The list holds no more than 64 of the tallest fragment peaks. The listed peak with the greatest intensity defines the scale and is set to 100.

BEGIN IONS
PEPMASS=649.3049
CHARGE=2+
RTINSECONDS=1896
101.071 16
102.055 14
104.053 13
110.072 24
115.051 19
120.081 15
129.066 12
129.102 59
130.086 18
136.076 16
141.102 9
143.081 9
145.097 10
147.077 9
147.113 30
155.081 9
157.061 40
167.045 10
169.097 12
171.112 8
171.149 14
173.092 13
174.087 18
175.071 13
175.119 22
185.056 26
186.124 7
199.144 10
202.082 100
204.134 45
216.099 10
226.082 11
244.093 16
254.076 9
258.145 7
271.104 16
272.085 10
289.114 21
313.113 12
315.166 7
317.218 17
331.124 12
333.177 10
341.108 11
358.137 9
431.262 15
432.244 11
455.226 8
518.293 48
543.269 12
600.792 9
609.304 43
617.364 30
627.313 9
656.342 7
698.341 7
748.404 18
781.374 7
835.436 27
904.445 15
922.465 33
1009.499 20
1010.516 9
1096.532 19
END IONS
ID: SNSSSSMVSNIGK
Probability: 99%
Close rivals: none
Bonds covered: 11 of 12 | Protein: ENL/AF9-related, isoform B (ear, A0A0B4KG69) | Protein's organism: Drosophila melanogaster | Observed mass: 1296.595 Da
Matched peaks: 104.053 is imm M; 129.102 is y1-H2O; 130.086 is y1-NH3; 147.077 is internal SS-CO; 147.113 is y1; 157.061 is internal SS-H2O; 171.112 is internal IG; 174.087 is a2; 175.071 is internal SS; 185.056 is b2-NH3; 186.124 is y2-H2O; 202.082 is b2; 204.134 is y2; 271.104 is b3-H2O; 272.085 is b3-NH3; 289.114 is b3; 315.166 is internal SNI; 317.218 is y3; 358.137 is b4-H2O; 431.262 is y4; 518.293 is y5; 617.364 is y6; 748.404 is y7; 835.436 is y8; 922.465 is y9; 1009.499 is y10; 1096.532 is y11

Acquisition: Sample source (organism): Drosophila melanogaster. Proteolysis: trypsin. Spectra from Q Exactive, fragmentation method HCD.